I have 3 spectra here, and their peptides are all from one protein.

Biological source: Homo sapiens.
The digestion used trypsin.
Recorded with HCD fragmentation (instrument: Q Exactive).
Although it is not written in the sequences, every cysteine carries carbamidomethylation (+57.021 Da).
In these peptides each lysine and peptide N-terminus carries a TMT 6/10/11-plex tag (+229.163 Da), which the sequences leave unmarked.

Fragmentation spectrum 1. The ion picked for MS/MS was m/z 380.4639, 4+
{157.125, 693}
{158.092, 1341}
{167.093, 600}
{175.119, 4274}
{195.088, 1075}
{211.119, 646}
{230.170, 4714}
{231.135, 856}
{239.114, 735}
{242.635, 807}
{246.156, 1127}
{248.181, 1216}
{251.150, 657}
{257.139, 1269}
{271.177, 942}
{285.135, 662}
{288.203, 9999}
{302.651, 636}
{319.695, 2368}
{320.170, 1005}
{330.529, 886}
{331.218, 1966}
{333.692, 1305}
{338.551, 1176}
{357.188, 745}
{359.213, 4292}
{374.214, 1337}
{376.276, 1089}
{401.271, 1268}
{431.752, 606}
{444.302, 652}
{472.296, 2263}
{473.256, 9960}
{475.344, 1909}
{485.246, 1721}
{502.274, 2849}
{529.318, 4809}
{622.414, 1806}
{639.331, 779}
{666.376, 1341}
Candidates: {"ELGHLTHQQAR": 0.99}
Ion assignments: 158.092 [y1-NH3], 167.093 [internal GH-CO], 175.119 [y1], 195.088 [internal GH], 211.119 [internal TH-CO], 230.170 [intact tag], 239.114 [internal TH], 246.156 [y2], 251.150 [internal HL], 320.170 [y5++], 331.218 [a1], 333.692 [b4++], 357.188 [y3-NH3], 359.213 [b1], 374.214 [y3], 431.752 [b6-H2O++], 444.302 [a2], 472.296 [b2], 485.246 [y4-NH3], 502.274 [y4], 529.318 [b3], 639.331 [y5], 666.376 [b4]

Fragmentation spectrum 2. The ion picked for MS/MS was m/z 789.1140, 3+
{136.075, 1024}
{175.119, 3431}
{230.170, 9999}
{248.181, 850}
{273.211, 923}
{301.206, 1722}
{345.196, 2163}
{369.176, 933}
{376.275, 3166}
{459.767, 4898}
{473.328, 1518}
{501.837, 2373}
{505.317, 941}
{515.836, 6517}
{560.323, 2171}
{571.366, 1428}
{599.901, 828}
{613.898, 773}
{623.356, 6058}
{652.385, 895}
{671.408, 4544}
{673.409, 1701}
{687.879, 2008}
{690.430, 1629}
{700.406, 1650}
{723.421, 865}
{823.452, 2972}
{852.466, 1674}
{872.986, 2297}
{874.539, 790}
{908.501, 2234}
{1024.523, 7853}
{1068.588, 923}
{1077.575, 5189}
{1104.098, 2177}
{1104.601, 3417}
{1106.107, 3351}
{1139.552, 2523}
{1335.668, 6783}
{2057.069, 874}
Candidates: {"ATTGLKPVDSGCVAYVLR": 0.99}
Ion assignments: 136.075 [imm(Y)], 175.119 [y1], 230.170 [intact tag], 273.211 [a1], 301.206 [b1], 515.836 [b6++], 560.323 [b4], 613.898 [b8++], 671.408 [b9++], 673.409 [b5], 823.452 [b12++], 872.986 [b13++], 908.501 [b14++], 1024.523 [y9], 1139.552 [y10], 1335.668 [y12]

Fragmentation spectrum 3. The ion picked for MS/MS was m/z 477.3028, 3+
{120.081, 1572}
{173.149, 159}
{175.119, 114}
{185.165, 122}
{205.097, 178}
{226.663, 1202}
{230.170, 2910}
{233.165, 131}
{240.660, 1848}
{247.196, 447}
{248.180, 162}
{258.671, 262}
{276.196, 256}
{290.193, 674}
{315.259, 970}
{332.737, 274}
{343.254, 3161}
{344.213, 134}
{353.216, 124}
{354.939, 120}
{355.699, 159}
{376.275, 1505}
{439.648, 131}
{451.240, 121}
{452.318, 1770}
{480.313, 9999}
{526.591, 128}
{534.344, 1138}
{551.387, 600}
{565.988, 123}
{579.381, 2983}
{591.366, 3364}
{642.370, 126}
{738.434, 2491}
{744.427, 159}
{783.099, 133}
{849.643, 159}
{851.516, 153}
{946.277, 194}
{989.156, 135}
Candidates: {"LHVIFGGTK": 0.99}
Ion assignments: 120.081 [imm(F)], 205.097 [internal FG], 230.170 [intact tag], 240.660 [b2++], 258.671 [y3-H2O++], 290.193 [b3++], 315.259 [a1], 343.254 [b1], 376.275 [y1], 452.318 [a2], 480.313 [b2], 534.344 [y3], 551.387 [a3], 579.381 [b3], 591.366 [y4], 738.434 [y5], 851.516 [y6]

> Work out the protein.
Endoplasmic reticulum transmembrane helix translocase (ATP13A1, Q9HD20).

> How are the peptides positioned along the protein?
LHVIFGGTK (381-389), ATTGLKPVDSGCVAYVLR (399-416), ELGHLTHQQAR (692-702).

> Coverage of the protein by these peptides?
38 of 1204 residues, which is 3%.